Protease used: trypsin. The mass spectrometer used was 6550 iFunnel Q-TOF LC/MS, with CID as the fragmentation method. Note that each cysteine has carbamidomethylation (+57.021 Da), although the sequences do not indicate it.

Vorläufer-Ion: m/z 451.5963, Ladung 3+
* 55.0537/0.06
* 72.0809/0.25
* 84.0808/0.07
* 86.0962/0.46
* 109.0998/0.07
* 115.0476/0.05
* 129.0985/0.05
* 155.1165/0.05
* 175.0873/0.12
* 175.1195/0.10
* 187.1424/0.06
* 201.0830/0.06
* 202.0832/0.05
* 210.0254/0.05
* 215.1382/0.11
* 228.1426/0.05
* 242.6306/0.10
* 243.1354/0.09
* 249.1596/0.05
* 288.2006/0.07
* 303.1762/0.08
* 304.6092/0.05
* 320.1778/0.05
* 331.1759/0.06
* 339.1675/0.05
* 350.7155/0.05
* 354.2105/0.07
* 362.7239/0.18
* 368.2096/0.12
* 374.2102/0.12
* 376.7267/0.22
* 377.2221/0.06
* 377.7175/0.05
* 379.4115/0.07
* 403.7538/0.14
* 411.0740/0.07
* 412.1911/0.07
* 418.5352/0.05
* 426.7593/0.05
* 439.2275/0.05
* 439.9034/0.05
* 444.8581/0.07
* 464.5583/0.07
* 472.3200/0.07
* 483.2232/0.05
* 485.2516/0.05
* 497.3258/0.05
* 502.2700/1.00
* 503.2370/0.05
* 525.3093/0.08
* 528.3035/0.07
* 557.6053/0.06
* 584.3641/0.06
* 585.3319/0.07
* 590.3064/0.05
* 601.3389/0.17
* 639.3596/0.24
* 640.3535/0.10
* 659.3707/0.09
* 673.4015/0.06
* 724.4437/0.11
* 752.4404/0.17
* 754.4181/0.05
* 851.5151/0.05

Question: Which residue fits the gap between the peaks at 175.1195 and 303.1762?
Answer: The step is 128.0567; glutamine (Q) has residue mass 128.0586 and matches it.

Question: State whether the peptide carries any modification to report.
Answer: No.

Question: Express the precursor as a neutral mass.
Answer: Taking the proton mass 1.00728 off the m/z and then multiplying by 3 gives 1351.767 Da.

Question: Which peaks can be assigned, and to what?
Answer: 175.1195: y1 +R, 303.1762: y2 +Q, 374.2102: y3 +A, 502.2700: y4 +Q, 601.3389: y5 +V, 525.3093: b5, 639.3596: b6 +N, 320.1778: b6(2+), 752.4404: b7 +L, 376.7267: b7(2+), 851.5151: b8 +V, 485.2516: y4-NH3, 368.2096: b7-NH3(2+), 724.4437: a7, 72.0809: immonium V, 86.0962: immonium L/I

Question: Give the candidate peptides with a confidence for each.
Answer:
#1 SRLPANLVQAQR - very strong

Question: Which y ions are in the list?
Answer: y1, y2, y3, y4 and y5.